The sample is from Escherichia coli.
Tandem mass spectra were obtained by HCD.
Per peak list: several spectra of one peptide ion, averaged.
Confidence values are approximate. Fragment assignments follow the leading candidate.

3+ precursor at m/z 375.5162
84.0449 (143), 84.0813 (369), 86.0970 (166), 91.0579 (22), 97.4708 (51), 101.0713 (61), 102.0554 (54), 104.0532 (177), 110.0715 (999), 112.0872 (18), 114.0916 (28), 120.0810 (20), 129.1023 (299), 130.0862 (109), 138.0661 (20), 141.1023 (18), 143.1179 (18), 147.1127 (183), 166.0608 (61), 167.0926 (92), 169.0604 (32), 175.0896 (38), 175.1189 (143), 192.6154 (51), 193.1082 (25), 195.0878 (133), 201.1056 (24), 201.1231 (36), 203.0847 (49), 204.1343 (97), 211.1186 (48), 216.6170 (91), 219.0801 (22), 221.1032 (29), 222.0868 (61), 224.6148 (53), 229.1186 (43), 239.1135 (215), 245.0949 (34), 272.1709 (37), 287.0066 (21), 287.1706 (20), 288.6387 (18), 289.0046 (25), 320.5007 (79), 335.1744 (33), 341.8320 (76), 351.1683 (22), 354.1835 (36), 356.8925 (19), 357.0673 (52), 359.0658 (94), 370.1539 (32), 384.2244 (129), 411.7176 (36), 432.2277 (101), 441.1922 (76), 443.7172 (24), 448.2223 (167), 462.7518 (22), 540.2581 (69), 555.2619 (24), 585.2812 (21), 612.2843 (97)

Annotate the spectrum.
147.1127 y1 +K, 204.1343 y2 +G, 351.1683 y3 +M[Oxidation], 448.2223 y4 +P, 224.6148 y4++, 585.2812 y5 +H, 443.7172 y8++ +MAV, 341.8320 y9+++ +H, 239.1135 b2 +TH, 370.1539 b3 +M, 441.1922 b4 +A, 540.2581 b5 +V, 129.1023 y1-H2O, 130.0862 y1-NH3, 287.1706 y3-CH4SO, 384.2244 y4-CH4SO, 192.6154 y4-CH4SO++, 411.7176 y8-CH4SO++, 211.1186 a2, 354.1835 parent-CH4SO+++, 175.0896 int. MA-CO, 203.0847 int. MA, 245.0949 int. PM[Oxidation], 84.0813 imm K-NH3, 104.0532 imm M, 110.0715 imm H

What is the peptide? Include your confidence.
THMAVHPM[Oxidation]GK
P(correct): 99%
Close rivals: n/a